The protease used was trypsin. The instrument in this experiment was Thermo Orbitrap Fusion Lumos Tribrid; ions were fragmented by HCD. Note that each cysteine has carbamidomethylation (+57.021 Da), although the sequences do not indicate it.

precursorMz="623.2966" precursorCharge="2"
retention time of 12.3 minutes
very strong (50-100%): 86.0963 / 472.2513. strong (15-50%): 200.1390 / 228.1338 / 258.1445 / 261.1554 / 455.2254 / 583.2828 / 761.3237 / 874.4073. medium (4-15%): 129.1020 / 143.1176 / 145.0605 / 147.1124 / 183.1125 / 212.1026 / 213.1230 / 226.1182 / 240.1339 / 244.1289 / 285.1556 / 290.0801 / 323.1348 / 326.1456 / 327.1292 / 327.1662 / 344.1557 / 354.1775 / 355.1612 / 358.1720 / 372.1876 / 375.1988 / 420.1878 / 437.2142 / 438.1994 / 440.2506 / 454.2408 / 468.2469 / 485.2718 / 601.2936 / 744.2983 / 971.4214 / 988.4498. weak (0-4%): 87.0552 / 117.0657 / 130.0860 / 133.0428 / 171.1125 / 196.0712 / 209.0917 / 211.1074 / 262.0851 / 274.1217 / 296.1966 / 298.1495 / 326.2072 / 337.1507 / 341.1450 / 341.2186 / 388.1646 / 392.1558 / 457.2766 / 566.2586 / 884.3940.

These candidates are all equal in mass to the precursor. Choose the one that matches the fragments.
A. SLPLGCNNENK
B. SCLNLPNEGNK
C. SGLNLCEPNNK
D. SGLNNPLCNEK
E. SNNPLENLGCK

C; SGLNLCEPNNK.

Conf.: 99%
Explained peaks: 86.0963 [immonium L/I] | 87.0552 [immonium N] | 117.0657 [a(2)] | 129.1020 [y(1)-H2O] | 130.0860 [y(1)-NH3] | 133.0428 [immonium C(cam)] | 143.1176 [internal-GL-CO] | 145.0605 [b(2)] | 147.1124 [y(1)] | 171.1125 [internal-GL] | 200.1390 [internal-LN-CO] | 212.1026 [internal-PN] | 228.1338 [internal-LN] | 240.1339 [b(3)-H2O] | 244.1289 [y(2)-NH3] | 258.1445 [b(3)] | 261.1554 [y(2)] | 262.0851 [internal-CE-CO] | 274.1217 [internal-LC] | 285.1556 [internal-GLN] | 290.0801 [internal-CE] | 323.1348 [internal-EPN-H2O] | 326.1456 [internal-PNN] | 341.1450 [internal-EPN] | 341.2186 [internal-LNL] | 354.1775 [b(4)-H2O] | 355.1612 [b(4)-NH3] | 358.1720 [y(3)-NH3] | 372.1876 [b(4)] | 375.1988 [y(3)] | 388.1646 [internal-NLC] | 454.2408 [y(4)-H2O] | 455.2254 [y(4)-NH3] | 457.2766 [a(5)] | 468.2469 [b(5)-NH3] | 472.2513 [y(4)] | 485.2718 [b(5)] | 583.2828 [y(5)-H2O] | 601.2936 [y(5)] | 744.2983 [y(6)-NH3] | 761.3237 [y(6)] | 874.4073 [y(7)] | 971.4214 [y(8)-NH3] | 988.4498 [y(8)]